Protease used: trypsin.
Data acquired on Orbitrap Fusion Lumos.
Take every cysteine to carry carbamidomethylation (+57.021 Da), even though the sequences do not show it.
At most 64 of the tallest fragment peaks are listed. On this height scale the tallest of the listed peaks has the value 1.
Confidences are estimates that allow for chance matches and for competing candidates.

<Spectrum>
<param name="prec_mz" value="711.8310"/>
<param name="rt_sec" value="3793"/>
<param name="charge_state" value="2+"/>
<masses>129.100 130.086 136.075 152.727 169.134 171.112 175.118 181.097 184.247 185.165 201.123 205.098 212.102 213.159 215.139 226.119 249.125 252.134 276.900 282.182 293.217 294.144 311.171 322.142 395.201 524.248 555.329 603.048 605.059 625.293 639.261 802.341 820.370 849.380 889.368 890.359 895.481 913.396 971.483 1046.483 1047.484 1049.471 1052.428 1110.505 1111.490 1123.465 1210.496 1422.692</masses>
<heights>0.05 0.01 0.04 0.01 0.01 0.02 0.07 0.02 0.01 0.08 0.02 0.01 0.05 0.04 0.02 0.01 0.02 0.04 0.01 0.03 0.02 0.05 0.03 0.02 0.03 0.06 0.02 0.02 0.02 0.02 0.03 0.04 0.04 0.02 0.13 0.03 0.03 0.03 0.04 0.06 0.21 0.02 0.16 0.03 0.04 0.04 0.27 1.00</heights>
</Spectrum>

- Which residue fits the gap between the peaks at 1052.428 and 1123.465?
  The gap equals 71.037 and corresponds to alanine (A), which has a residue mass of 71.037.

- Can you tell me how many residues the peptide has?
  12 residues in total.

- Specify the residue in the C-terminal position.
  It is arginine (R).

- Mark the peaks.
  136.08 (immonium Y) | 175.12 (y1) | 185.17 (a2) | 213.16 (b2) | 282.18 (b3-H2O) | 395.20 (y3) | 524.25 (y4) | 639.26 (y5) | 802.34 (y6) | 889.37 (y7) | 1052.43 (y8) | 1123.47 (y9) | 1210.50 (y10)

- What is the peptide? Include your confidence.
  VLSAYSYDEGYR 99%

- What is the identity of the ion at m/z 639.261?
  The signal at m/z 639.261 is annotated y5: the last 5 residues (DEGYR), charge 1+.

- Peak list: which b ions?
  b2.

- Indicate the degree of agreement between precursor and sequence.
  The theoretical value, m/z 711.8304, yields a relative error of +0.8 ppm.